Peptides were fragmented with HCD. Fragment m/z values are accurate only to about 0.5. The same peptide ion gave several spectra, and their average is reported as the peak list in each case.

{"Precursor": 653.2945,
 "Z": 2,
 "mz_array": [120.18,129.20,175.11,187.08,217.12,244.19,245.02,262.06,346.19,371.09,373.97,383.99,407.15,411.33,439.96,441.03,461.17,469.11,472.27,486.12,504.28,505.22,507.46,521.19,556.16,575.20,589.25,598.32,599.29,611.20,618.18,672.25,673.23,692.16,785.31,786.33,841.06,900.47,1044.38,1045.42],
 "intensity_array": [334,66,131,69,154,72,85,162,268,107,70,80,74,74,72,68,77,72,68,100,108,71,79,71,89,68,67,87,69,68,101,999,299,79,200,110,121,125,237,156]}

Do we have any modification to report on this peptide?
No modification to report.

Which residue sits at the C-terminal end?
R (arginine).

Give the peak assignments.
- y1, 175.11
- y3, 346.19
- y4, 461.17
- y5, 575.20
- y6, 672.25
- y7, 785.31
- y8, 900.47
- y10, 1044.38
- b2, 262.06
- b5, 521.19
- b2-H2O, 244.19
- b2-NH3, 245.02
- y6 iso1, 673.23
- y7 iso1, 786.33
- y10 iso1, 1045.42

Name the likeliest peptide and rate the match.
{"FNGSDIPNDGNR": 0.99}